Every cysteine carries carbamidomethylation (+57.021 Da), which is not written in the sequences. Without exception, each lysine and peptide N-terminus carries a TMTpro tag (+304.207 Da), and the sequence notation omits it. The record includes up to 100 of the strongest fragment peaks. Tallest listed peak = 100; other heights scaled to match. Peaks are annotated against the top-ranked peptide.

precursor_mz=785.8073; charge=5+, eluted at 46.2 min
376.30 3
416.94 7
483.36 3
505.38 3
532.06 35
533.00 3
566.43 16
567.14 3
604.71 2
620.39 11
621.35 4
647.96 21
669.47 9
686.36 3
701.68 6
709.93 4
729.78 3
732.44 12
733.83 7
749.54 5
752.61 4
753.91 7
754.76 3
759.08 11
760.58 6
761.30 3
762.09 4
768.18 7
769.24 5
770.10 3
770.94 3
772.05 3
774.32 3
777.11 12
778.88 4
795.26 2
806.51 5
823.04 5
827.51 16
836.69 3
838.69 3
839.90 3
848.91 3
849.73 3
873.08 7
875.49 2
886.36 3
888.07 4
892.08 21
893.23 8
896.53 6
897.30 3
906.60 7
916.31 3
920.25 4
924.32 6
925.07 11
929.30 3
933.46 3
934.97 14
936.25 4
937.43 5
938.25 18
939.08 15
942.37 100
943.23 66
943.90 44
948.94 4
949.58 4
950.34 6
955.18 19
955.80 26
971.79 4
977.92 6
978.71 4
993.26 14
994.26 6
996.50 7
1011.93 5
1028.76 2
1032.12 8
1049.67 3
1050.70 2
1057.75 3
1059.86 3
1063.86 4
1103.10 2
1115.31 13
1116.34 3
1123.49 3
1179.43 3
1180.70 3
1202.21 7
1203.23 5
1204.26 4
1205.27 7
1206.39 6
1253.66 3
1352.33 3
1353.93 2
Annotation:
m/z 532.06: y7++
m/z 892.08: y17+++
m/z 934.97: y18+++
m/z 376.30: b1
m/z 505.38: b2
m/z 620.39: b3
m/z 806.51: b5
m/z 1123.49: b8
m/z 993.26: b14++
m/z 1115.31: b16++
m/z 955.18: b19+++
m/z 1032.12: b21+++
m/z 621.35: b3 M+1
What it could be:
- AEDEGSTEEGGKADEDKSDTEGKPAR (confidence 0.99)
Mods: only the fixed ones
Chemical formula: C138[13C]28H270N36[15N]8O63
Monoisotopic mass: 3923.9979 Da
Precursor mass error: +0.6 ppm
Intensity explained: 19%
Bonds covered: 10 of 25
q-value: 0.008
Protein: Transcription elongation factor A like 5 (Tceal5, M0RDJ7)
Position in protein: 53-78
Order not shown by the fragments: E4-G5, S6-E8, G10-D14, E15-D16, K17-D19, T20-E21, G22-R26

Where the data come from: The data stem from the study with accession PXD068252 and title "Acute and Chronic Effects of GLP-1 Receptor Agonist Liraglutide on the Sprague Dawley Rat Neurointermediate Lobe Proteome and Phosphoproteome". The sample comes from Rattus norvegicus. Study of how the GLP-1 receptor agonist liraglutide changes the proteome and phosphoproteome of the rat neurointermediate lobe of the pituitary. Male and female rats received liraglutide or saline vehicle, either once (4 h) or daily for 14 days. Samples were TMT-labelled, pooled and fractionated. Experimental condition: material: neurointermediate lobe of pituitary; strain: Sprague Dawley; fraction: 10. Digestion: trypsin. The mass spectrometer used was Orbitrap Fusion Lumos, with CID as the fragmentation method. Fragment tolerance: 0.5 m/z.